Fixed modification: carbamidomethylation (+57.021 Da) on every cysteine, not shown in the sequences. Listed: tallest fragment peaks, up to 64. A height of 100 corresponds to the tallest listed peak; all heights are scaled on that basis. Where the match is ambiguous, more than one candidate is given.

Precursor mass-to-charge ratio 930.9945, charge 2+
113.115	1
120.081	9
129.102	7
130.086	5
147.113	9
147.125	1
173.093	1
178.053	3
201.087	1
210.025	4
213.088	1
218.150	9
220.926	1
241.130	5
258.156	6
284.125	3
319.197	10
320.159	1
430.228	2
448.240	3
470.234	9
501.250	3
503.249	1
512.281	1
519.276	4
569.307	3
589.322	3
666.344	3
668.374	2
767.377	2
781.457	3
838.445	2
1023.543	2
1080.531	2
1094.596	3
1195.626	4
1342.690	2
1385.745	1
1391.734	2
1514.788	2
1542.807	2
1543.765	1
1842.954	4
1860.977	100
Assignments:
imm. F	120.08
y_1-H2O	129.10
y_1-NH3	130.09
y_1	147.11
internal AT	173.09
internal AE	201.09
internal PD	213.09
y_2	218.15
b_2-NH3	241.13
b_2	258.16
y_3	319.20
internal ATF	320.16
y_4-H2O	430.23
y_4	448.24
b_4	470.23
y_11-H2O++	503.25
b_11++	512.28
y_5	519.28
b_5	569.31
b_13-H2O++	589.32
y_6	666.34
b_6	668.37
b_7	781.46
y_8	838.45
b_11	1023.54
y_12	1080.53
b_12	1094.60
b_13	1195.63
b_14	1342.69
y_15	1391.73
a_16	1514.79
b_16	1542.81
precursor	1860.98
Leading candidate: TRPDVVLGGGAATFAETAK - 0.99
Molecular formula: C81H133N23O27
Precursor mass error: +0.2 ppm
Backbone bonds with an ion: 13 of 18
Observed mass: 1859.974 Da

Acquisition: Digestion of the proteins employed trypsin. The mass spectrometer used for acquisition was Orbitrap Fusion. Charge deconvolution was applied to those fragments whose charge was readable.